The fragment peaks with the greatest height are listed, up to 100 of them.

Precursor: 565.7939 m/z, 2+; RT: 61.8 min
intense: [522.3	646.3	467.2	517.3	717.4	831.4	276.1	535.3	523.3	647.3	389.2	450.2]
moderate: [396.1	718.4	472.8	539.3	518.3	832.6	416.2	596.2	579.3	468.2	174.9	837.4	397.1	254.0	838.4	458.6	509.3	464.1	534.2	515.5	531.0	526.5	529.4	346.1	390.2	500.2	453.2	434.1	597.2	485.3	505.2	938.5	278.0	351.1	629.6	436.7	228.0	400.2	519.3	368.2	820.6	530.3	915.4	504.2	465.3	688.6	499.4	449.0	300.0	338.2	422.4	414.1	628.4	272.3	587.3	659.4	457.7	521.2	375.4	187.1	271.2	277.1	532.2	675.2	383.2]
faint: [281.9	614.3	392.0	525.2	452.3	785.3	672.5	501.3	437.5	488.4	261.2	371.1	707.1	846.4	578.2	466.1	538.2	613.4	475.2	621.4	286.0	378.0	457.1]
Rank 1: EGINAEQLTR
Conf.: high, 99%
Precursor mass error: +0.4 ppm | Precursor neutral mass: 1129.573 Da | Order taken from the database: E1-G2, T9-R10
Annotation:
187.1	b2
276.1	y2
389.2	y3
390.2	y3 isotope
396.1	b4-H2O
414.1	b4
416.2	y7++
467.2	b5-H2O
472.8	y8++
485.3	b5
517.3	y4
518.3	y4 isotope
596.2	b6-H2O
614.3	b6
628.4	y5-H2O
646.3	y5
647.3	y5 isotope
717.4	y6
718.4	y6 isotope
831.4	y7
832.6	y7 isotope
837.4	b8-H2O
938.5	b9-H2O

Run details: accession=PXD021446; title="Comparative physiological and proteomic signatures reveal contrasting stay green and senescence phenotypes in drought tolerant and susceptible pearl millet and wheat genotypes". The study covers Triticum aestivum and [Pennisetum] glaucum subsp. monodii. Recorded for this sample: extract: total protein, SDS-PAGE pre-fractionated, in-gel tryptic digest. Enzymatic digestion was performed using trypsin. Mass spectrometer: LTQ Orbitrap Elite. Fragmentation method: CID. Fragments were measured at unit resolution, so match them within 0.5 m/z.